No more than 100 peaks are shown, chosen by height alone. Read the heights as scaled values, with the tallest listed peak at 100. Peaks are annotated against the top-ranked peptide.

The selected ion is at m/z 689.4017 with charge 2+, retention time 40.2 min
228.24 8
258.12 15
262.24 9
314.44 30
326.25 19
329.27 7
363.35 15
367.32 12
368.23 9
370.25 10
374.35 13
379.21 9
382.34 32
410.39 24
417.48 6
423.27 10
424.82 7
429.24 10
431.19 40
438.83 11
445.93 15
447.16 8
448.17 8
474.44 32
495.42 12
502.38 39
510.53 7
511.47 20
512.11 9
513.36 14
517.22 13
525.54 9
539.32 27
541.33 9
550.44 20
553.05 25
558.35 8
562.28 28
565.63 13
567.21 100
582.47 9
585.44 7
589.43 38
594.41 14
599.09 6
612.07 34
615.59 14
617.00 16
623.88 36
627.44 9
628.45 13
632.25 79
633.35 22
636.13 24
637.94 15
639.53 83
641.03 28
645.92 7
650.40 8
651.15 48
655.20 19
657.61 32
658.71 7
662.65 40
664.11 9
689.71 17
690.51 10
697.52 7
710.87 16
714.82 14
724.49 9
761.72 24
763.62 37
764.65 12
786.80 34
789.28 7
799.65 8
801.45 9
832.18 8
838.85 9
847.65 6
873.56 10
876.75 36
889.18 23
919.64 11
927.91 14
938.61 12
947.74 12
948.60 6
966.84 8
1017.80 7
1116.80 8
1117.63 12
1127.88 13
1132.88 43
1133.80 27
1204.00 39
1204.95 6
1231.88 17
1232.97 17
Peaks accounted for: 228.24 y2-H2O | 374.35 y3 | 382.34 b7^2+ | 423.27 b4 | 431.19 y4 | 474.44 b9^2+ | 502.38 y5 | 567.21 b11^2+ | 615.59 y6 | 632.25 y12^2+ | 650.40 b6 | 763.62 b7 | 764.65 b7 isotope | 799.65 y8 | 876.75 b8 | 947.74 b9 | 948.60 b9 isotope | 1132.88 b11 | 1133.80 b11 isotope | 1231.88 b12 | 1232.97 b12 isotope
Peptide matches:
1) DAVHRALIAGQVK - almost certain
Precursor error: +0.0 ppm | Intensity explained: 31% | Backbone bonds with an ion: 10 of 12 | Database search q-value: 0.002

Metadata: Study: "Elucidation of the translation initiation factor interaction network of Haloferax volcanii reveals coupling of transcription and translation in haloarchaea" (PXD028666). The sample was obtained from Haloferax volcanii. The study maps the protein-protein interaction network of archaeal translation initiation factors and RNA polymerase subunits in Haloferax volcanii. N-terminally His6-tagged baits were overproduced in deletion or wild-type strains, affinity isolated under high salt, and co-isolated proteins identified by LC-MS/MS, with DHFR-overproducing and empty-vector strains as negative controls, in three biological replicates. The protease here was trypsin. MS/MS on LTQ Orbitrap Velos, fragmentation by CID. Fragment masses are of low resolution, good to about 0.5 m/z.